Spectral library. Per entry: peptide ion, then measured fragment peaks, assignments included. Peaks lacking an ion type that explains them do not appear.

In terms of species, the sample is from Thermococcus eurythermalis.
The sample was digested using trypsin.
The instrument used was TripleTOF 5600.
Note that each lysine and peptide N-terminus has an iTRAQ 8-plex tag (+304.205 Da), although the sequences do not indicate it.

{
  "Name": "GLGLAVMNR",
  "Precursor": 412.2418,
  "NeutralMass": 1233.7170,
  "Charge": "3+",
  "moz": [143.117,158.090,171.111,175.118,272.134,289.163,362.230,403.177,420.202,447.322,475.314,519.271,532.333,590.310],
  "height": [37,19,24,82,27,13,100,17,56,23,36,32,63,51],
  "label": ["int(LG-28)","y1-17","int(LG)","y1","y2-17","y2","b1","y3-17","y3","a2","b2","y4","b3","y5"]
}
Assignment confidence: 99%

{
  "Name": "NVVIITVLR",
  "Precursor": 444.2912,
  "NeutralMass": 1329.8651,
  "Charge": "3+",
  "moz": [158.091,175.115,271.174,419.251,488.312,490.326,518.318,601.399,714.475],
  "height": [16,47,26,100,19,33,50,27,23],
  "label": ["y1-17","y1","y2-17","b1","y4","a2","b2","y5","y6"]
}
Assignment confidence: 90%

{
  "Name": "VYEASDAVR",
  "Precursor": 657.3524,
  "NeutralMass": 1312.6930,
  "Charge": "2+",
  "moz": [136.077,175.115,345.226,376.281,404.273,618.319,747.355,910.409,969.482],
  "height": [31,88,70,23,78,54,23,100,50],
  "label": ["imm. Y","y1","y3","a1","b1","y6","y7","y8","b6"]
}
Assignment confidence: 99%